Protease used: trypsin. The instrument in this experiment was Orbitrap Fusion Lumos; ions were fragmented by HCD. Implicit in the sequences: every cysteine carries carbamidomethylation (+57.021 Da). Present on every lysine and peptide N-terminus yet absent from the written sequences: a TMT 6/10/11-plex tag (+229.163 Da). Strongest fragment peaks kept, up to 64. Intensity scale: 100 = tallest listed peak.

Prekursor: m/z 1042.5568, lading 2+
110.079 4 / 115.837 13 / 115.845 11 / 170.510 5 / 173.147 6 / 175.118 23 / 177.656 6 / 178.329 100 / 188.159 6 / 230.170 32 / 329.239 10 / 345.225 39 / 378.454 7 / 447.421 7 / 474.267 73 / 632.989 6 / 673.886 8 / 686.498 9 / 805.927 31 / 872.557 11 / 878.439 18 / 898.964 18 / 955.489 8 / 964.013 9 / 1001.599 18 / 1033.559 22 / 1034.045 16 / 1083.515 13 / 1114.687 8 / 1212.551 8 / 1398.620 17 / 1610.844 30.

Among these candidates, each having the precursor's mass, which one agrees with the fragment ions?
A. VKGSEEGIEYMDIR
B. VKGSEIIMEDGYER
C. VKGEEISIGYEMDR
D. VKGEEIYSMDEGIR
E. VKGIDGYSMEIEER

VKGEEIYSMDEGIR, option D. Match counts for b and y ions: 7 for A, 6 for B, 11 for C, 16 for D and 6 for E.

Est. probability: 99%
Interpreted peaks: 175.118 [y1+], 230.170 [cleaved tag], 329.239 [b1+], 345.225 [y3+], 474.267 [y4+], 673.886 [b8-H2O++], 686.498 [b2+], 805.927 [b10++], 872.557 [b4+], 878.439 [y13++], 898.964 [b12++], 955.489 [b13++], 1001.599 [b5+], 1033.559 [precursor-H2O++], 1034.045 [precursor-NH3++], 1083.515 [y9+], 1114.687 [b6+], 1212.551 [y10+], 1398.620 [y12+], 1610.844 [b10+]